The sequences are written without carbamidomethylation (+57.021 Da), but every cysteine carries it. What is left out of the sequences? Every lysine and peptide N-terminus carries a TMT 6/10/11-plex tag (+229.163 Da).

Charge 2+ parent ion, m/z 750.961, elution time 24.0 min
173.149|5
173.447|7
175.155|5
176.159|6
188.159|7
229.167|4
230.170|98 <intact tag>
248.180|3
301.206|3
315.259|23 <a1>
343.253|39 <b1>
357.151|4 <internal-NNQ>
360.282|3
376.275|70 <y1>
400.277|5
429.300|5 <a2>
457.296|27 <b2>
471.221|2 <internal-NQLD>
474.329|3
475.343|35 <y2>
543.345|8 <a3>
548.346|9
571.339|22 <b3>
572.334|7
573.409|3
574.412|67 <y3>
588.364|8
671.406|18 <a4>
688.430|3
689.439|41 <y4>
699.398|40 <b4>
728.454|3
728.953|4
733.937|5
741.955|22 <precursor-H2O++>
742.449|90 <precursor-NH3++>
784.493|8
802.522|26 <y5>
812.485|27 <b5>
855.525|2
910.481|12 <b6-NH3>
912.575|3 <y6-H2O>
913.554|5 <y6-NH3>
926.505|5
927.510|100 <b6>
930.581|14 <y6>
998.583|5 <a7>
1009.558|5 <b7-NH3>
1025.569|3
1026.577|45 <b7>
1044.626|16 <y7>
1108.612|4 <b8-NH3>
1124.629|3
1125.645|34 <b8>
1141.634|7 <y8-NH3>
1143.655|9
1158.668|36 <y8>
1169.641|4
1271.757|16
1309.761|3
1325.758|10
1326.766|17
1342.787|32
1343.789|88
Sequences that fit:
  LNNQLDVVK (confidence 99%)
Modified residues: only the fixed ones
Chemical formula: C61[13C]8H119N15[15N]2O19
Calculated mass: 1499.9077 Da
Intensity explained: 76%
Bonds covered: 8 of 8
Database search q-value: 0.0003
Stretches of unproven order: none

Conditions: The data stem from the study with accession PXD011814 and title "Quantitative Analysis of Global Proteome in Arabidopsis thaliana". Origin (species): Arabidopsis thaliana. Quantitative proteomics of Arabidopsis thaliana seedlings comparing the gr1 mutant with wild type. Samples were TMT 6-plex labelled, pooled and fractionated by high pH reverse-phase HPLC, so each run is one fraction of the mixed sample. Sample conditions: material: seedling. Enzyme: trypsin. Instrument and fragmentation method: Q Exactive, HCD.